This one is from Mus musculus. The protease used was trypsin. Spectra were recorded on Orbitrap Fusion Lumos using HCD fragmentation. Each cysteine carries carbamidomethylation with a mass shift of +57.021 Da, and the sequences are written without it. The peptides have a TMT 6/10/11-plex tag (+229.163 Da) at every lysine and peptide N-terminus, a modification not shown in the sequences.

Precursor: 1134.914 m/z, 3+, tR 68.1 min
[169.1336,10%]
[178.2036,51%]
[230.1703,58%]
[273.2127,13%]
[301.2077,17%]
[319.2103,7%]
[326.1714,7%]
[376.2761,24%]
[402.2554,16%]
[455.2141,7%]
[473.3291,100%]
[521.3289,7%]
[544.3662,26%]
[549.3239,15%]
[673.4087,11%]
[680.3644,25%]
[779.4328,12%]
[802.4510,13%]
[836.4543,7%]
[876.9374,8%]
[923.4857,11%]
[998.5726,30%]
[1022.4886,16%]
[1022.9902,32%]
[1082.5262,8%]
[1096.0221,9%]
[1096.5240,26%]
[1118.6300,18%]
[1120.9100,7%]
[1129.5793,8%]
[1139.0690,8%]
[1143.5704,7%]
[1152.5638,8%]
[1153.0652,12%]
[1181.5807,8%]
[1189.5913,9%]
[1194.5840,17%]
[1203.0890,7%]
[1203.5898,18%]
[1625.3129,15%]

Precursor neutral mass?
A neutral mass of 3401.720 Da follows from (m/z − 1.00728) × 3.

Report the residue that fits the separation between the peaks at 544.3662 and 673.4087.
Observed difference: 129.0425. Matching residue: glutamate (E). Residue mass: 129.0426.

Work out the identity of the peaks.
376.2761 is y1; 473.3291 is y2; 544.3662 is y3; 673.4087 is y4; 802.4510 is y5; 998.5726 is y7; 301.2077 is b1; 402.2554 is b2; 549.3239 is b3; 680.3644 is b4; 779.4328 is b5; 836.4543 is b6; 923.4857 is b7; 1143.5704 is b9; 1022.4886 is b16^2; 1096.0221 is b17^2; 1152.5638 is b18^2; 1203.0890 is b19^2; 1194.5840 is b19-NH3^2; 273.2127 is a1; 521.3289 is a3; 326.1714 is internal-PVE; 455.2141 is internal-PVEE; 230.1703 is cleaved tag; 1022.9902 is b16^2 M+1; 1153.0652 is b18^2 M+1; 1203.5898 is b19^2 M+1

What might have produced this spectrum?
ATFMVGSYGPRPEEYEFLTPVEEAPK
Probability correct: 99%
Competing matches: nothing close

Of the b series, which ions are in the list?
b1, b2, b3, b4, b5, b6, b7, b9, b16, b17, b18 and b19.

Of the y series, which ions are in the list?
y1, y2, y3, y4, y5 and y7.

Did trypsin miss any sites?
It has none.